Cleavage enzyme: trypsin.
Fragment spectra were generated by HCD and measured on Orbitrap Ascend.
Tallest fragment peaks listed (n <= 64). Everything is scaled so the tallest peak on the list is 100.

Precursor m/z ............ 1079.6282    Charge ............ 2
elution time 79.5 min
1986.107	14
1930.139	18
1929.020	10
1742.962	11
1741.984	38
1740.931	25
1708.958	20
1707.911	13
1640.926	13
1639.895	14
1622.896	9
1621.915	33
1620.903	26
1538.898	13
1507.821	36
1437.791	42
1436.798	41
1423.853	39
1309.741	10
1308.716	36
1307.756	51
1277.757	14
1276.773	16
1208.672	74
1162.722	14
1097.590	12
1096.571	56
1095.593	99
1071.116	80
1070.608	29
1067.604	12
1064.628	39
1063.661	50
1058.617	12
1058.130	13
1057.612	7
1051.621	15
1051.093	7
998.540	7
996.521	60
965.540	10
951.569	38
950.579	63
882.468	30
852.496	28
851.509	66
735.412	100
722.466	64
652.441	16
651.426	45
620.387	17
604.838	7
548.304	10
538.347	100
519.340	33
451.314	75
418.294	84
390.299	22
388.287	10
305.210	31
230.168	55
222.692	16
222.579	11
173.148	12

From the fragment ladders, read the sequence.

The precursor has m/z 1079.6282 and charge 2+, which gives a neutral mass of 2157.242 Da.

Series: y; read from: C-terminus; start: water plus a proton (19.018):
y1 451.314: +432.296 = K(+304.21)
y2 538.347: +87.033 = S
y3 651.426: +113.079 = L/I
y4 722.466: +71.040 = A
y5 851.509: +129.043 = E
y6 950.579: +99.070 = V
y7 1063.661: +113.082 = L/I
y8 1162.722: +99.061 = V
y9 1276.773: +114.051 = N
y10 1423.853: +147.080 = F
Last y ion to whole peptide (MH+): 734.40 = unidentified residues

In the b series, reading runs from the N-terminus and begins at a proton (1.007):
b1 418.294: +417.287 = L/I with the terminal +304.21
b2 519.340: +101.046 = T
b3 620.387: +101.047 = T
b4 735.412: +115.025 = D
b5 882.468: +147.056 = F
b6 996.521: +114.053 = N
b7 1095.593: +99.072 = V
b8 1208.672: +113.079 = L/I
b9 1307.756: +99.084 = V
b10 1436.798: +129.042 = E
b11 1507.821: +71.023 = A
b12 1620.903: +113.082 = L/I
Subtracting water and the last b ion from MH+: 519.34 = perhaps K(+304.21) + S (order unknown)

Matched peptide: [TMTpro]-LTTDFNVIVEALSK[TMTpro]. Calculated mass: 2157.254 Da. The masses do not tell L from I, so that choice is not read from the ladders.

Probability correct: 0.99
Fragment ions: 305.210 -> intact tag; 390.299 -> a1; 418.294 -> b1; 451.314 -> y1; 519.340 -> b2; 538.347 -> y2; 620.387 -> b3; 651.426 -> y3; 722.466 -> y4; 735.412 -> b4; 851.509 -> y5; 882.468 -> b5; 950.579 -> y6; 996.521 -> b6; 1063.661 -> y7; 1067.604 -> a7; 1070.608 -> parent-H2O^2; 1071.116 -> parent-NH3^2; 1095.593 -> b7; 1162.722 -> y8; 1208.672 -> b8; 1276.773 -> y9; 1307.756 -> b9; 1423.853 -> y10; 1436.798 -> b10; 1437.791 -> b10+i; 1507.821 -> b11; 1620.903 -> b12; 1621.915 -> y12-H2O; 1622.896 -> y12-NH3; 1639.895 -> y12; 1707.911 -> b13; 1740.931 -> y13